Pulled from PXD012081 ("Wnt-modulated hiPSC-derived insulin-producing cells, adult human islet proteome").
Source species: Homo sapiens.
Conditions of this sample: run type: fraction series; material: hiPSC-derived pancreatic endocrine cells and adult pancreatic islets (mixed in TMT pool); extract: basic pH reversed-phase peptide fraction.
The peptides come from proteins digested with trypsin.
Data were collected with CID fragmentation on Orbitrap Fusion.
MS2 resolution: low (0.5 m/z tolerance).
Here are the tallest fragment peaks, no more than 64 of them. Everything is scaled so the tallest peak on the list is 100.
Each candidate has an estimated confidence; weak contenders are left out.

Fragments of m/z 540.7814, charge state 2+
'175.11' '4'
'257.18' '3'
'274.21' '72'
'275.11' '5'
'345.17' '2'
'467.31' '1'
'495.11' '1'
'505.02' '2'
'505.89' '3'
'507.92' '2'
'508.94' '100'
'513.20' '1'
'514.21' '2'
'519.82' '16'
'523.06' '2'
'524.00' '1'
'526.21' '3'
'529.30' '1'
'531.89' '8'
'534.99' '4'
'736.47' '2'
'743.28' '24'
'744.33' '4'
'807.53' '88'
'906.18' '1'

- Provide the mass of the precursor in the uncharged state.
  1079.548 Da, which is the difference m/z − 1.00728 multiplied by 2.

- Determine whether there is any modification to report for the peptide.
  Yes: a TMT 6/10/11-plex tag on the N-terminus and oxidation on M2.

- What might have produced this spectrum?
  (tmt)-DM(ox)LSDVR
How sure: 90%
Lower-ranked matches: n/a

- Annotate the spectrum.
  y1 175.11 | y2 274.21 | b1 345.17 | b5 807.53 | y2-NH3 257.18 | parent-H2O++ 531.89

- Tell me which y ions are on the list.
  y1 and y2.

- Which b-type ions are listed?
  b1 and b5.